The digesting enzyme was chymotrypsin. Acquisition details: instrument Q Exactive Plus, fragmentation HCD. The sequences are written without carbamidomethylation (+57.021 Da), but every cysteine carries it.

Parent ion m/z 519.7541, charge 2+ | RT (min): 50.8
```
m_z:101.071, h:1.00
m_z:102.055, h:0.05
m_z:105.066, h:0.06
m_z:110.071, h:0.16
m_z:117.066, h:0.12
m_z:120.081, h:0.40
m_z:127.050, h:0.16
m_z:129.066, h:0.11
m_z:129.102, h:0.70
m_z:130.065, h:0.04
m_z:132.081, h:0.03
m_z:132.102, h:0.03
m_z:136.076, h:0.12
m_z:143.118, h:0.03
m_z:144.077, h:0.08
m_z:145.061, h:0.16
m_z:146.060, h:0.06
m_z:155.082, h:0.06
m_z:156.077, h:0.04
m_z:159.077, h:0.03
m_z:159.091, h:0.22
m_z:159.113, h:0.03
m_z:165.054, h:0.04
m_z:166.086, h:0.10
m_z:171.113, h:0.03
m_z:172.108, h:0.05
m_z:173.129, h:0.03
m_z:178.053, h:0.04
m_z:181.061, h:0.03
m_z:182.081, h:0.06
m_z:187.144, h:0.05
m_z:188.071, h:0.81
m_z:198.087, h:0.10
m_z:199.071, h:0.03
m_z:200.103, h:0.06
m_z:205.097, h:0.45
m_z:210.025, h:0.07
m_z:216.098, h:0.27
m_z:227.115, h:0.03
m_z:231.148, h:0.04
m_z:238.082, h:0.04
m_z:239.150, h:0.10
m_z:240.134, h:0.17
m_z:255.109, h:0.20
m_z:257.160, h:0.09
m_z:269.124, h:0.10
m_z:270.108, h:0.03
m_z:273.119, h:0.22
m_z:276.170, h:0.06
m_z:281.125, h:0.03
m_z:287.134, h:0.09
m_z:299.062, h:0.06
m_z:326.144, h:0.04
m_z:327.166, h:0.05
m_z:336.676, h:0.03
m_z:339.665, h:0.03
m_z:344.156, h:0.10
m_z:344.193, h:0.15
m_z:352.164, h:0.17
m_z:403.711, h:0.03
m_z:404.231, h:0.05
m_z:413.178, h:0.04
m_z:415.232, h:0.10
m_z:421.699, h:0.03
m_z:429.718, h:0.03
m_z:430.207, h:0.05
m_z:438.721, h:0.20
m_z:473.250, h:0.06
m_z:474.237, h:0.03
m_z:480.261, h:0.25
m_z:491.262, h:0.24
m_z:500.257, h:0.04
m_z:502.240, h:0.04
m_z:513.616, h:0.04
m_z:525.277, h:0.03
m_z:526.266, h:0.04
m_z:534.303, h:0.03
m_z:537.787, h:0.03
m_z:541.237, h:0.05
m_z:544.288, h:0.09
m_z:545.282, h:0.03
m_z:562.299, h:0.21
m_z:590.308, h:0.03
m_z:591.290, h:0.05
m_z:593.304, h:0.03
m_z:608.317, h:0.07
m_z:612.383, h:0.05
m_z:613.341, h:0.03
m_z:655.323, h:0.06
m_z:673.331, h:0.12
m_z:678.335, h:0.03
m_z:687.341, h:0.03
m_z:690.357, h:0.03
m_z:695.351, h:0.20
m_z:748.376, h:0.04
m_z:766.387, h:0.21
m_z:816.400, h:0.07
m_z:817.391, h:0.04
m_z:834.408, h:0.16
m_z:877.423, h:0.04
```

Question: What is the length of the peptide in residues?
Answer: Number of residues: 9.

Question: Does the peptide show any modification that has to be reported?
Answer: Modifications to report: none.

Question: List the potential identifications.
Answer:
1. GSQASQKFW (confidence 0.99)

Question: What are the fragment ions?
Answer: 101.07 (imm(Q)), 205.10 (y1), 120.08 (imm(F)), 480.26 (y3), 491.26 (internal SQKF), 159.09 (imm(W)), 273.12 (b3), 766.39 (y6), 695.35 (y5), 438.72 (y7-H2O^2), 255.11 (b3-H2O), 352.16 (y2), 834.41 (b8), 127.05 (b2-H2O), 145.06 (b2), 344.19 (internal SQK), 117.07 (a2), 415.23 (internal ASQK), 344.16 (b4), 269.12 (internal SQA-H2O), 287.13 (internal SQA), 816.40 (b8-H2O), 608.32 (y4), 541.24 (b6-H2O), 591.29 (y4-NH3), 404.23 (internal QKF), 877.42 (y7-NH3), 748.38 (y6-H2O), 326.14 (b4-H2O), 817.39 (b8-NH3), 413.18 (b5-H2O), 590.31 (y4-H2O), 687.34 (b7), 339.67 (y5-NH3^2)